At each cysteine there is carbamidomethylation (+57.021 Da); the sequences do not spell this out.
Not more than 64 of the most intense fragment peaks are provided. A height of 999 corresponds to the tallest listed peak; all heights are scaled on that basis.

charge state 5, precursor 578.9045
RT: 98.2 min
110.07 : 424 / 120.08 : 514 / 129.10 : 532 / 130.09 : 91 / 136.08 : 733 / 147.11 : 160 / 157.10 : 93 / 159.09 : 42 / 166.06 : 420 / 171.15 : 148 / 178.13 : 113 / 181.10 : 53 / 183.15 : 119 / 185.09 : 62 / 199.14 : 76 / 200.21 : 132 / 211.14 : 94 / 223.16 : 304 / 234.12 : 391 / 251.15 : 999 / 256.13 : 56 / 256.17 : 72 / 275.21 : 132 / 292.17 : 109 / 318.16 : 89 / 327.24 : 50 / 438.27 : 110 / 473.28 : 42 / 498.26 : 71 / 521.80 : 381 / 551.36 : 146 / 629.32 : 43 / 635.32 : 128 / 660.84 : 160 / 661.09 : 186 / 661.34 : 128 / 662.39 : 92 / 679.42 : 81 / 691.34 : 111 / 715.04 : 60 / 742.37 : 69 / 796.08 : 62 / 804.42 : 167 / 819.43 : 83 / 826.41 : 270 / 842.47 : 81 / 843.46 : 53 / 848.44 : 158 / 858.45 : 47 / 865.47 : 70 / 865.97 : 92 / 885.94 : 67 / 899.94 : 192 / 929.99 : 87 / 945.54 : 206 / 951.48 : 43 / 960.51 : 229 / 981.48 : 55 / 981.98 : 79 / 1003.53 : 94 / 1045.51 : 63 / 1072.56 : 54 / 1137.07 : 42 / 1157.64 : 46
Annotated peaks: 147.11 = y1 | 275.21 = y2 | 438.27 = y3 | 551.36 = y4 | 679.42 = y5 | 842.47 = y6 | 1157.64 = y9 | 865.47 = y14++ | 929.99 = y15++ | 1003.53 = y16++ | 715.04 = y17+++ | 819.43 = y20+++ | 848.44 = y21+++ | 251.15 = b2 | 951.48 = b17++ | 129.10 = y1-H2O | 130.09 = y1-NH3 | 662.39 = y5-NH3 | 223.16 = a2 | 157.10 = int PS-CO | 185.09 = int PS | 256.13 = int PSA | 292.17 = int YK | 498.26 = int PSALE | 635.32 = int PSALEH | 110.07 = Imm-H | 120.08 = Imm-F | 136.08 = Imm-Y | 865.97 = y14++ isotope
Interpretation: LHPSALEHFETSLRDPAFYQLYKK
Reliability: high, 98%
Could also be: none close
Mods: none; Molecular formula: C135H200N34O37; Monoisotopic mass: 2889.4814 Da; Matched intensity: 56%; Backbone bonds with an ion: 15 of 23; Observed mass: 2889.486 Da; Residues whose order the peaks leave open: L1-H2, A5-E7, T11-D15, P16-A17

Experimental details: The sample originates from Tenebrio molitor. Sample details: material: ovary; time: 1 days post-eclosion. The proteins underwent trypsin digestion. The peptide ions were fragmented by HCD; the mass spectrometer was Q Exactive HF.